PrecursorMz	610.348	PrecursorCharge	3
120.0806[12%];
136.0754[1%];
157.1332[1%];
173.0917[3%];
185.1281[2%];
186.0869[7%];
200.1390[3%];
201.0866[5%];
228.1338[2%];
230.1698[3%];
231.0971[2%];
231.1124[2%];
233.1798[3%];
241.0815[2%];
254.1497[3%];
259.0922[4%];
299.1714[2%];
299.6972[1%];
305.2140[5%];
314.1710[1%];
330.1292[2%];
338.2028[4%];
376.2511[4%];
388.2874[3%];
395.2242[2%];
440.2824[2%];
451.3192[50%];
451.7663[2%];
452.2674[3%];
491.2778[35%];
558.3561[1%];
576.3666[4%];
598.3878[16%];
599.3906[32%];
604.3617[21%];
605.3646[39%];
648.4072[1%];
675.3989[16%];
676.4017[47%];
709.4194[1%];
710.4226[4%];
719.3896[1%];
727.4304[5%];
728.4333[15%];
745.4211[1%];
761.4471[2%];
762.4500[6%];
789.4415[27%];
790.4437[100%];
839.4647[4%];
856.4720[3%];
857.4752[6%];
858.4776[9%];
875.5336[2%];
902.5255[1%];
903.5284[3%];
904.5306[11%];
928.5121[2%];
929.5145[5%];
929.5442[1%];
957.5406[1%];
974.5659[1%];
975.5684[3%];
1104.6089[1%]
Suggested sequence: (tmtpro)-ADIANLAEEFK(tmtpro)
ID confidence: 0.99
PTMs: a TMTpro tag on the N-terminus and a TMTpro tag on K11
Formula: C70[13C]14H135N15[15N]4O25
Calculated monoisotopic mass: 1828.0228 Da
Backbone bonds with an ion: 10 of 10
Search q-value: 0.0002
Source protein: Aconitate hydratase, mitochondrial (Aco2, Q9ER34)
Residues whose order the peaks leave open: none
Fragment ions:
immonium F	120.0806
internal IAN	299.1714
y2(2+)	299.6972
intact tag	305.2140
internal LAE	314.1710
internal AEE	330.1292
b1	376.2511
y1	451.3192
b2	491.2778
a3	576.3666
y2	598.3878
b3	604.3617
b4	675.3989
y3-H2O	709.4194
y3	727.4304
a5	761.4471
b5	789.4415
y4	856.4720
b6	902.5255

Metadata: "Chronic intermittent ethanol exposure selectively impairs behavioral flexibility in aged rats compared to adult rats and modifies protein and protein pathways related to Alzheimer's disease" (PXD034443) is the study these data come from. The sample originates from Rattus norvegicus. Conditions of this sample: material: hippocampus; time: aged (70 weeks old at start); tmt mix: ethanol gavage and water gavage rats; fraction: 23. Protease for the digest: trypsin. The spectra were recorded on Q Exactive HF.